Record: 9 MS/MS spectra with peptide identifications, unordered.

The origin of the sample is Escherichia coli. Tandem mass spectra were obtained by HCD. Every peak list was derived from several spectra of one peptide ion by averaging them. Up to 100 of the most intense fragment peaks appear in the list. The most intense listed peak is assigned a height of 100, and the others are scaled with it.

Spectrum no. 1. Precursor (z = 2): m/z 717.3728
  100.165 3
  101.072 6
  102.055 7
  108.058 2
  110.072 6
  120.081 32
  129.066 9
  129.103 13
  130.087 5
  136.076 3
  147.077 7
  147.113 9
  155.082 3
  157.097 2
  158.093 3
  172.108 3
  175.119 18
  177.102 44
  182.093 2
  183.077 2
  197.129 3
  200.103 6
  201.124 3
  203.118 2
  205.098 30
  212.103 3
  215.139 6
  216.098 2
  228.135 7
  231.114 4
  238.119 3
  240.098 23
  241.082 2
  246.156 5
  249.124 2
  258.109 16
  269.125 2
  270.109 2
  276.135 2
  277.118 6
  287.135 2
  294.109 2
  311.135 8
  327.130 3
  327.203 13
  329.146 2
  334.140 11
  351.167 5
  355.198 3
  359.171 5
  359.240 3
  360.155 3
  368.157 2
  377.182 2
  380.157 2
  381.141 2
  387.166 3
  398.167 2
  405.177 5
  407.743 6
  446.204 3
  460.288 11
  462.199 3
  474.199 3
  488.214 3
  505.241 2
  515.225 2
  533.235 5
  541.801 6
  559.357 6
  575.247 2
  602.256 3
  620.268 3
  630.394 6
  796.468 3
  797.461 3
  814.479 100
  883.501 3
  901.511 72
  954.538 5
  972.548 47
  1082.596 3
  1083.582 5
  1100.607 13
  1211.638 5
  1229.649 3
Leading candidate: GFEQASPSAVTLAR
Conf.: 0.99
Theoretical neutral mass: 1432.7310 Da; Backbone bonds with an ion: 11 of 13
Fragment assignments: 101.072 [immonium Q] | 102.055 [immonium E] | 120.081 [immonium F] | 158.093 [y1-NH3+] | 172.108 [QA-CO internal] | 175.119 [y1+] | 177.102 [a2+] | 197.129 [TL-H2O internal] | 200.103 [QA internal] | 201.124 [VT internal] | 205.098 [b2+] | 215.139 [TL internal] | 240.098 [EQ-H2O internal] | 246.156 [y2+] | 249.124 [FE-CO internal] | 258.109 [EQ internal] | 269.125 [QAS-H2O internal] | 277.118 [FE internal] | 287.135 [QAS internal] | 311.135 [EQA-H2O internal] | 329.146 [EQA internal] | 334.140 [b3+] | 355.198 [PSAV internal] | 359.240 [y3+] | 387.166 [FEQ-H2O internal] | 405.177 [FEQ internal] | 407.743 [y8++] | 460.288 [y4+] | 462.199 [b4+] | 505.241 [a5+] | 515.225 [b5-H2O+] | 533.235 [b5+] | 541.801 [y11-H2O++] | 559.357 [y5+] | 602.256 [b6-H2O+] | 620.268 [b6+] | 630.394 [y6+] | 796.468 [y8-H2O+] | 814.479 [y8+] | 883.501 [y9-H2O+] | 901.511 [y9+] | 954.538 [y10-H2O+] | 972.548 [y10+] | 1082.596 [y11-H2O+] | 1083.582 [y11-NH3+] | 1100.607 [y11+] | 1211.638 [y12-H2O+] | 1229.649 [y12+]

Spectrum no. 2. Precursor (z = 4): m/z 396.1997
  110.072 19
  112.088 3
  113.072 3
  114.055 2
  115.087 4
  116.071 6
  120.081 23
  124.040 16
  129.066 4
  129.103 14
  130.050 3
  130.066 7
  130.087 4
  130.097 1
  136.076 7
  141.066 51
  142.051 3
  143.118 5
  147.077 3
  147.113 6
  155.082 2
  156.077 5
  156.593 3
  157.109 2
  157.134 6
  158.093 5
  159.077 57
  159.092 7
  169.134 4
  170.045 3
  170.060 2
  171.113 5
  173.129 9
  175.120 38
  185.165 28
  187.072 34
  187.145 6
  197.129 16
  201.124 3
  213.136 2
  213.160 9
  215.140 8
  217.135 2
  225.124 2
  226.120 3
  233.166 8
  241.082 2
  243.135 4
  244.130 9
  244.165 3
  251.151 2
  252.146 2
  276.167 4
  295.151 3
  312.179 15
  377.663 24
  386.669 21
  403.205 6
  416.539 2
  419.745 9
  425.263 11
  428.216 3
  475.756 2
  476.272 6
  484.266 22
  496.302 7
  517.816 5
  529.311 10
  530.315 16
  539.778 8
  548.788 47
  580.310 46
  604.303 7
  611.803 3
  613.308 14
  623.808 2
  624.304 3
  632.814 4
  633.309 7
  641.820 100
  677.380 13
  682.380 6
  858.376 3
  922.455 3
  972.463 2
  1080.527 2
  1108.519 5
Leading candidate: GEIGEEERWAIHR
Conf.: 0.99
Theoretical neutral mass: 1580.7696 Da; Backbone bonds with an ion: 11 of 12; Protein match: ATP synthase subunit beta (atpD, P0ABB4); Taxon: Escherichia coli
Fragment assignments: 110.072 [immonium H] | 112.088 [immonium R-NH3] | 143.118 [IG-CO internal] | 156.593 [y2++] | 157.109 [y1-H2O+] | 158.093 [y1-NH3+] | 159.077 [a2+] | 159.092 [immonium W] | 171.113 [IG internal] | 175.120 [y1+] | 187.072 [b2+] | 213.136 [y3++] | 215.140 [EI-CO internal] | 225.124 [EI-H2O internal] | 243.135 [EI internal] | 251.151 [IH internal] | 295.151 [y2-NH3+] | 312.179 [y2+] | 419.745 [y6++] | 425.263 [y3+] | 428.216 [y10+++] | 475.756 [y7-NH3++] | 484.266 [y7++] | 496.302 [y4+] | 539.778 [y8-H2O++] | 548.788 [y8++] | 604.303 [y9-H2O++] | 613.308 [y9++] | 632.814 [y10-H2O++] | 633.309 [y10-NH3++] | 641.820 [y10++] | 682.380 [y5+]

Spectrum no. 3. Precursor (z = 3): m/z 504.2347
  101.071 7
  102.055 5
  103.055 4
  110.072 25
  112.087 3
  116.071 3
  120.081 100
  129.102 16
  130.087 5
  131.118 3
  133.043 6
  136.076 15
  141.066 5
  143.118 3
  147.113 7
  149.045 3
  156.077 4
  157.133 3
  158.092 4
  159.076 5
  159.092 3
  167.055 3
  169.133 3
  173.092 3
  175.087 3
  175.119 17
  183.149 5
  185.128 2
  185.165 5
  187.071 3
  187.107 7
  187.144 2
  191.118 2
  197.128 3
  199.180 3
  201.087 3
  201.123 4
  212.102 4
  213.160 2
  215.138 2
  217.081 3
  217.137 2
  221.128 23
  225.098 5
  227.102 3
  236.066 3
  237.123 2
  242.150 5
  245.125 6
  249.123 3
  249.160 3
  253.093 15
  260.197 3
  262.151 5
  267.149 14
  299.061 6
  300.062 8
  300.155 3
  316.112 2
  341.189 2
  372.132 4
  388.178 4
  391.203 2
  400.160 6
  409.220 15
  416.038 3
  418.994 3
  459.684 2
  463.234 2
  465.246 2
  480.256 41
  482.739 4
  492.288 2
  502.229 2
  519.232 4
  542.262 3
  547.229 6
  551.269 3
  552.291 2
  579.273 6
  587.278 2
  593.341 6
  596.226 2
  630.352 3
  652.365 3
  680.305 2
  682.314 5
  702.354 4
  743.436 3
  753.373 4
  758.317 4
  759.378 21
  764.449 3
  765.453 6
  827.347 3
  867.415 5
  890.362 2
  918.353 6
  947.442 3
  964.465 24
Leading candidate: FFDHPNC[+57.0215]IAFSR
Conf.: 0.99
Theoretical neutral mass: 1509.6823 Da; Backbone bonds with an ion: 10 of 11; Protein match: Cytoplasmic alpha-amylase (amyA, P26612); Taxon: Escherichia coli
Fragment assignments: 110.072 [immonium H] | 112.087 [immonium R-NH3] | 120.081 [immonium F] | 133.043 [immonium C(cam)] | 157.133 [IA-CO internal] | 158.092 [y1-NH3+] | 175.119 [y1+] | 185.128 [IA internal] | 212.102 [PN internal] | 225.098 [DH-CO internal] | 245.125 [y2-NH3+] | 253.093 [DH internal] | 262.151 [y2+] | 267.149 [a2+] | 372.132 [PNC[+57.0215] internal] | 391.203 [y3-H2O+] | 400.160 [FDH internal] | 409.220 [y3+] | 459.684 [b7++] | 463.234 [y4-NH3+] | 480.256 [y4+] | 482.739 [y8++] | 519.232 [a4+] | 542.262 [y9-H2O++] | 547.229 [b4+] | 551.269 [y9++] | 593.341 [y5+] | 682.314 [y11++] | 753.373 [y6+] | 867.415 [y7+] | 890.362 [a7+] | 918.353 [b7+] | 947.442 [y8-NH3+] | 964.465 [y8+]

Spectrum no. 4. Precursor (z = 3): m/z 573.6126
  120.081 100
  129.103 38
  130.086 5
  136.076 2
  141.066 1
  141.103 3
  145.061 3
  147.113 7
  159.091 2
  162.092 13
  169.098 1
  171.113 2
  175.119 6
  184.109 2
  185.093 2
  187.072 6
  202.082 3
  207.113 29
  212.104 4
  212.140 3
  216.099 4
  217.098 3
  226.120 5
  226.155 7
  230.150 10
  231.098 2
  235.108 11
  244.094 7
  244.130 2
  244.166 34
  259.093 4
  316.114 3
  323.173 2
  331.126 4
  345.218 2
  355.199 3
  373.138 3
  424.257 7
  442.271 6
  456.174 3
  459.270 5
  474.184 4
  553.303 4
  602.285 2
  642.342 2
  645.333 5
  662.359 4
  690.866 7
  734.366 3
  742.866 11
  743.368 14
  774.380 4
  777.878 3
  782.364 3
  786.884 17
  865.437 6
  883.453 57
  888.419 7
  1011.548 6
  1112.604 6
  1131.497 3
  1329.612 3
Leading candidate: FSGGEETKPSEQPTPK
Conf.: 0.99
Theoretical neutral mass: 1717.8159 Da; Backbone bonds with an ion: 8 of 15
Fragment assignments: 120.081 [immonium F] | 129.103 [y1-H2O+] | 130.086 [y1-NH3+] | 145.061 [SG internal] | 147.113 [y1+] | 185.093 [PS internal] | 187.072 [GE internal] | 202.082 [SGG internal] | 207.113 [a2+] | 212.140 [TK-H2O internal] | 217.098 [b2-H2O+] | 226.120 [QP internal] | 226.155 [y2-H2O+] | 230.150 [TK internal] | 231.098 [ET internal] | 235.108 [b2+] | 244.094 [GGE internal] | 244.166 [y2+] | 259.093 [EE internal] | 316.114 [GEE internal] | 331.126 [SGGE internal] | 345.218 [y3+] | 373.138 [GGEE internal] | 424.257 [y4-H2O+] | 442.271 [y4+] | 553.303 [y5-NH3+] | 742.866 [y14++] | 743.368 [y14++ iso1] | 865.437 [y8-H2O+] | 883.453 [y8+] | 1011.548 [y9+] | 1112.604 [y10+] | 1131.497 [b11-H2O+]

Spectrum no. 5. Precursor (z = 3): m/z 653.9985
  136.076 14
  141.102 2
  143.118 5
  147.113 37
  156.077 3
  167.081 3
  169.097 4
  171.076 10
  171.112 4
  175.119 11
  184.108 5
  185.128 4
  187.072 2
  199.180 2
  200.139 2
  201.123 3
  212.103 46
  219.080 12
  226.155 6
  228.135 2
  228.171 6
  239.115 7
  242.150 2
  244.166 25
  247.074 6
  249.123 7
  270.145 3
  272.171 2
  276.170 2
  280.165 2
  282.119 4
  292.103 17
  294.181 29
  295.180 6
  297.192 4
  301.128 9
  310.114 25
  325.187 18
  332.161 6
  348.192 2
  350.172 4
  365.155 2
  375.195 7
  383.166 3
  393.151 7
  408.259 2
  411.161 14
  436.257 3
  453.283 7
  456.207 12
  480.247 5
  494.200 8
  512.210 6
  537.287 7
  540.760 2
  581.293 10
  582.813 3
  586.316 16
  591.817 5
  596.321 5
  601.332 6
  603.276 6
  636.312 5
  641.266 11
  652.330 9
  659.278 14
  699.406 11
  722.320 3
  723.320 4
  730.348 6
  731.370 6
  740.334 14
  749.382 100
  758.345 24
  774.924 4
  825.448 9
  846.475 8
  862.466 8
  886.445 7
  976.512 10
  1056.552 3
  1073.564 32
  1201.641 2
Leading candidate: GDHTTFVKPN[+0.9840]IPATGEFK
Conf.: 0.99
Theoretical neutral mass: 1958.9738 Da; Backbone bonds with an ion: 13 of 17; Protein match: Hydrogenase-2 large chain (hybC, P0ACE0); Taxon: Escherichia coli
Fragment assignments: 141.102 [PA-CO internal] | 147.113 [y1+] | 169.097 [PA internal] | 187.072 [GE internal] | 226.155 [KP internal] | 228.171 [VK internal] | 239.115 [HT internal] | 249.123 [TF internal] | 270.145 [PAT internal] | 276.170 [y2-H2O+] | 282.119 [a3+] | 292.103 [b3-H2O+] | 294.181 [y2+] | 295.180 [y2+ iso1] | 310.114 [b3+] | 332.161 [TTF-H2O internal] | 348.192 [TFV internal] | 350.172 [TTF internal] | 375.195 [y7++] | 383.166 [a4+] | 393.151 [b4-H2O+] | 411.161 [b4+] | 456.207 [PATGE internal] | 480.247 [y4+] | 494.200 [b5-H2O+] | 512.210 [b5+] | 540.760 [b10-H2O++] | 581.293 [y5+] | 603.276 [PATGEF internal] | 641.266 [b6-H2O+] | 652.330 [y6+] | 659.278 [b6+] | 730.348 [a7+] | 731.370 [y7-H2O+] | 740.334 [b7-H2O+] | 749.382 [y7+] | 758.345 [b7+] | 862.466 [y8+] | 886.445 [b8+]

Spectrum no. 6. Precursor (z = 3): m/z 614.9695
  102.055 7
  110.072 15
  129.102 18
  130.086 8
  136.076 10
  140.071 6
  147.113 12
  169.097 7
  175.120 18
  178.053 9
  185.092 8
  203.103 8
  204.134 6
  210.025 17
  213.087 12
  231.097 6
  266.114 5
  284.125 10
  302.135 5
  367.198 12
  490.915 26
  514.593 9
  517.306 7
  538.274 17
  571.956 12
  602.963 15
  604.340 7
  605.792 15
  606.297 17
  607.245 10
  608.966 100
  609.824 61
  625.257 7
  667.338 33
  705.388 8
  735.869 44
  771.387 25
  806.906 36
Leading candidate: ETAAHDVREETSGALTR
Conf.: 0.99
Theoretical neutral mass: 1841.8868 Da; Backbone bonds with an ion: 10 of 16
Fragment assignments: 102.055 [a1+] | 110.072 [immonium H] | 175.120 [y1+] | 203.103 [a2+] | 213.087 [b2-H2O+] | 231.097 [b2+] | 284.125 [b3-H2O+] | 302.135 [b3+] | 514.593 [y14+++] | 517.306 [y5+] | 538.274 [y15+++] | 571.956 [y16+++] | 604.340 [y6+] | 607.245 [b6-H2O+] | 608.966 [precursor-H2O+++] | 609.824 [y11++] | 625.257 [b6+] | 667.338 [y12++] | 705.388 [y7+] | 735.869 [y13++] | 771.387 [y14++] | 806.906 [y15++]

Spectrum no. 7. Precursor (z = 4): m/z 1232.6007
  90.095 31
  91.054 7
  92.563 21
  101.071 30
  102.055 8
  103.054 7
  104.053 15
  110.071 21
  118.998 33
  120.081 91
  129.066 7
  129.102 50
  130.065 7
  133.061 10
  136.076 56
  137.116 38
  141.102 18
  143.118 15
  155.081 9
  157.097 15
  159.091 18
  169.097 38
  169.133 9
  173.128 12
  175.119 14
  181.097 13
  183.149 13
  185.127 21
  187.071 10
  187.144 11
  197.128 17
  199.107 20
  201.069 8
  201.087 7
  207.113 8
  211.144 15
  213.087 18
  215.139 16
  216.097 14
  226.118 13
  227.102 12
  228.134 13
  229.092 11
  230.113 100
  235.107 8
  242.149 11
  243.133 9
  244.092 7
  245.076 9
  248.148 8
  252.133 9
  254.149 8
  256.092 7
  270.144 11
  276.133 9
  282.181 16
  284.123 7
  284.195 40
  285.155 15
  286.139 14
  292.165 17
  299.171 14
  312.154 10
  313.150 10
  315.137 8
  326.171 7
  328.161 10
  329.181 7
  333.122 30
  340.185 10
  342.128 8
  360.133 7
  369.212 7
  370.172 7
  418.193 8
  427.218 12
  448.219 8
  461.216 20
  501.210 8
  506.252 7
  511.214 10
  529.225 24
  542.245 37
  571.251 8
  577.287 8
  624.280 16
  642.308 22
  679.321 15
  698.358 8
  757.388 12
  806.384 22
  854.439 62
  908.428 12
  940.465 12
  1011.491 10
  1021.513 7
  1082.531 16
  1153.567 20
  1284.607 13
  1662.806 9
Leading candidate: GAANDLRNQAAAMGGNVIYGISSPSQGMLSSFVPTDSQIIGQVYKCPN
Conf.: 0.90
Theoretical neutral mass: 4926.3739 Da; Backbone bonds with an ion: 16 of 47; Protein match: Uncharacterized protein YjeI (yjeI, P0AF70); Taxon: Escherichia coli
Fragment assignments: 101.071 [a2+] | 104.053 [immonium M] | 120.081 [immonium F] | 129.066 [b2+] | 133.061 [y1+] | 136.076 [immonium Y] | 213.087 [y2-NH3+] | 229.092 [GGN internal] | 230.113 [y2+] | 284.195 [IIG internal] | 285.155 [GQV internal] | 299.171 [IGQ internal] | 313.150 [PSQ internal] | 328.161 [GGNV internal] | 329.181 [SQI internal] | 333.122 [y3+] | 360.133 [MGGN internal] | 370.172 [PSQG internal] | 448.219 [GQVY internal] | 461.216 [y4+] | 501.210 [PSQGM internal] | 506.252 [b10++] | 529.225 [PTDSQ internal] | 577.287 [b12++] | 624.280 [y5+] | 642.308 [PTDSQI internal] | 698.358 [b7+] | 806.384 [b17++] | 908.428 [y8+] | 940.465 [b9+] | 1011.491 [b10+] | 1021.513 [y9+] | 1082.531 [b11+] | 1153.567 [b12+] | 1284.607 [b13+] | 1662.806 [y15+]

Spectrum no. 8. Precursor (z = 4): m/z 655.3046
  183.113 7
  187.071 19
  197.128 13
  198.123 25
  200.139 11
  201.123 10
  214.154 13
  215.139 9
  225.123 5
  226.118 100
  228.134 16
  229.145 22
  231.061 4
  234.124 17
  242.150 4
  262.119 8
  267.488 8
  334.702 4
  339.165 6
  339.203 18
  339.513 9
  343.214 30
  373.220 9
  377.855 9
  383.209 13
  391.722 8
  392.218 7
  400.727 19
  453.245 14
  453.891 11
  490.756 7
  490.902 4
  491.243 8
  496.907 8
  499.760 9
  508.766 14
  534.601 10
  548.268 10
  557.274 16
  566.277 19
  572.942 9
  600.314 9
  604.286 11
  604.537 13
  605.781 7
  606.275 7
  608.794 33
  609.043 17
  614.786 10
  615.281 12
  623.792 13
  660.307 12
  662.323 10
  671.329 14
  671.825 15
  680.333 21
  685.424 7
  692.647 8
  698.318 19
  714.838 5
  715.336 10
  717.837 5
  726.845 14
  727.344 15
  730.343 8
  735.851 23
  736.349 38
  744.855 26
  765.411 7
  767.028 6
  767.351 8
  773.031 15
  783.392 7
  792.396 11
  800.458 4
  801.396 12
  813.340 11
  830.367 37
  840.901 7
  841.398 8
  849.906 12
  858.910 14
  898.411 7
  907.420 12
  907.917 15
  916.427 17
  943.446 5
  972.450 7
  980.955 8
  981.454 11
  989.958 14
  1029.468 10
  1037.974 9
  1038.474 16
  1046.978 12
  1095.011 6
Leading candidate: GEPQIN[+0.9840]FDDIELDDTDDRRPTR
Conf.: 0.98
Theoretical neutral mass: 2617.1892 Da; Backbone bonds with an ion: 14 of 21; Protein match: Cell division protein DamX (damX, P11557); Taxon: Escherichia coli
Fragment assignments: 187.071 [b2+] | 198.123 [PQ-CO internal] | 214.154 [QI-CO internal] | 226.118 [PQ internal] | 229.145 [y5+++] | 231.061 [DD internal] | 242.150 [QI internal] | 267.488 [y6+++] | 334.702 [y5-NH3++] | 339.203 [PQI internal] | 339.513 [y8+++] | 343.214 [y5++] | 373.220 [y3+] | 377.855 [y9+++] | 391.722 [y6-H2O++] | 392.218 [y6-NH3++] | 400.727 [y6++] | 453.891 [y11+++] | 496.907 [y12+++] | 499.760 [y8-H2O++] | 508.766 [y8++] | 534.601 [y13+++] | 557.274 [y9-H2O++] | 566.277 [y9++] | 572.942 [y14+++] | 608.794 [y20++++] | 609.043 [y20++++ iso1] | 614.786 [y10-H2O++] | 615.281 [y10-NH3++] | 623.792 [y10++] | 660.307 [y16+++] | 671.329 [y11-H2O++] | 671.825 [y11-NH3++] | 680.333 [y11++] | 685.424 [y5+] | 735.851 [y12-H2O++] | 736.349 [y18+++] | 744.855 [y12++] | 792.396 [y13-H2O++] | 801.396 [y13++] | 849.906 [y14-H2O++] | 858.910 [y14++] | 907.420 [y15-H2O++] | 907.917 [y15-NH3++] | 916.427 [y15++] | 980.955 [y16-H2O++] | 981.454 [y16-H2O++ iso1] | 989.958 [y16++] | 1038.474 [y17-H2O++] | 1095.011 [y18-H2O++]

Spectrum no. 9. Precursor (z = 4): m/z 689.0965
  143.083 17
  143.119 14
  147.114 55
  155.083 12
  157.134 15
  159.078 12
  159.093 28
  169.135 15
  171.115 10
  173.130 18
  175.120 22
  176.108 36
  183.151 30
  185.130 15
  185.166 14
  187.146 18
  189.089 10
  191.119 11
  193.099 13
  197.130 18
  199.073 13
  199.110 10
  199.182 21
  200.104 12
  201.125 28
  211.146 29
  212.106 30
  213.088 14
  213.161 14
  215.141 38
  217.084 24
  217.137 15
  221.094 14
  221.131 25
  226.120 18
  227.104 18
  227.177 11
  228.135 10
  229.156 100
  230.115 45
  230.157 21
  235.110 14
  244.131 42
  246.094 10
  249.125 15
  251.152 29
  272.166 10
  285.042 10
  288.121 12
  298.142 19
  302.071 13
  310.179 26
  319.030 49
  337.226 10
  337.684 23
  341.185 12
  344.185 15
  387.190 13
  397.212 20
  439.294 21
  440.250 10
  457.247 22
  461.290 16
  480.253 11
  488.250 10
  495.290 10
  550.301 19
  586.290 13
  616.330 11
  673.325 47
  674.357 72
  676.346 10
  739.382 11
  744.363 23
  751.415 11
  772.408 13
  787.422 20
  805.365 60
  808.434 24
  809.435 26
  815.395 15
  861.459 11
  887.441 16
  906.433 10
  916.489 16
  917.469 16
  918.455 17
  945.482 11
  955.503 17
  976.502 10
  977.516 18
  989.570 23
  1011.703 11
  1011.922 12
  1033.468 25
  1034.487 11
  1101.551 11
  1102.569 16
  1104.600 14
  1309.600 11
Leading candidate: FARWEDIDFETKLWEIPAEVMK
Conf.: 0.90
Theoretical neutral mass: 2752.3571 Da; Backbone bonds with an ion: 8 of 21
Fragment assignments: 147.114 [y1+] | 159.093 [immonium W] | 191.119 [a2+] | 298.142 [PAE internal] | 337.684 [y6++] | 397.212 [PAEV internal] | 488.250 [y4-H2O+] | 673.325 [b5-NH3+] | 674.357 [y6+] | 805.365 [b6+] | 916.489 [y8+] | 918.455 [b7+] | 1033.468 [b8+] | 1034.487 [b8+ iso1] | 1102.569 [y9+] | 1309.600 [b10+]